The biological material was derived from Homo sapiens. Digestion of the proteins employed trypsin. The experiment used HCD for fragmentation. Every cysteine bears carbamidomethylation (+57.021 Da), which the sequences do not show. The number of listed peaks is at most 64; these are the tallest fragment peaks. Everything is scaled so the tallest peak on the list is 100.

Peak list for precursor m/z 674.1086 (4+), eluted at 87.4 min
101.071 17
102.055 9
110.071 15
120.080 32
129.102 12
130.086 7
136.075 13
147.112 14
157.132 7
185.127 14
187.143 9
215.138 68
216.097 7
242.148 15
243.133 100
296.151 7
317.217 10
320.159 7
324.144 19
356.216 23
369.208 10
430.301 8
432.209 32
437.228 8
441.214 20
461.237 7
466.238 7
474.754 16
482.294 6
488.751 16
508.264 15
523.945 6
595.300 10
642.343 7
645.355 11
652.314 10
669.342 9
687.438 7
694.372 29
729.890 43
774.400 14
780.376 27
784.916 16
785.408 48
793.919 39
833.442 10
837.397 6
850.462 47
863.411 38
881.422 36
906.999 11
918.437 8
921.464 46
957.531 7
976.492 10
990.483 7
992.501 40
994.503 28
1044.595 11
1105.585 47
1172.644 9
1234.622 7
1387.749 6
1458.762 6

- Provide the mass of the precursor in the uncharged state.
  Take the m/z, subtract 1.00728, multiply what remains by 4, and you get 2692.405 Da.

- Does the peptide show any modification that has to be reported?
  No, nothing to report.

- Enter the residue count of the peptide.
  A total of 24 residues.

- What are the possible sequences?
  HWIASGQTLLQASQQDLEKELGIK
Confidence in the match: 0.99

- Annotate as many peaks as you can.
  * 147.112 = y1+
* 317.217 = y3+
* 430.301 = y4+
* 687.438 = y6+
* 1044.595 = y9+
* 1172.644 = y10+
* 1387.749 = y12+
* 694.372 = y12++
* 1458.762 = y13+
* 729.890 = y13++
* 793.919 = y14++
* 850.462 = y15++
* 906.999 = y16++
* 957.531 = y17++
* 324.144 = b2+
* 437.228 = b3+
* 508.264 = b4+
* 595.300 = b5+
* 652.314 = b6+
* 780.376 = b7+
* 881.422 = b8+
* 441.214 = b8++
* 994.503 = b9+
* 129.102 = y1-H2O+
* 130.086 = y1-NH3+
* 642.343 = y11-NH3++
* 784.916 = y14-H2O++
* 785.408 = y14-NH3++
* 863.411 = b8-H2O+
* 432.209 = b8-H2O++
* 976.492 = b9-H2O+
* 488.751 = b9-H2O++
* 296.151 = a2+
* 157.132 = internal-IA-CO
* 185.127 = internal-IA
* 187.143 = internal-TL-CO
* 215.138 = internal-TL
* 216.097 = internal-SQ
* 242.148 = internal-LQ
* 243.133 = internal-LE
* 101.071 = immonium Q
* 102.055 = immonium E
* 110.071 = immonium H

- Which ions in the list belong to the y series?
  y1, y3, y4, y6, y9, y10, y12, y13, y14, y15, y16 and y17.

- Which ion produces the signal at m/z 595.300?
  The ion b5+ accounts for m/z 595.300: the first 5 residues (HWIAS), charge 1+.

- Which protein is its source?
  Liprin-beta-1 (PPFIBP1, Q86W92), residues 670 to 693.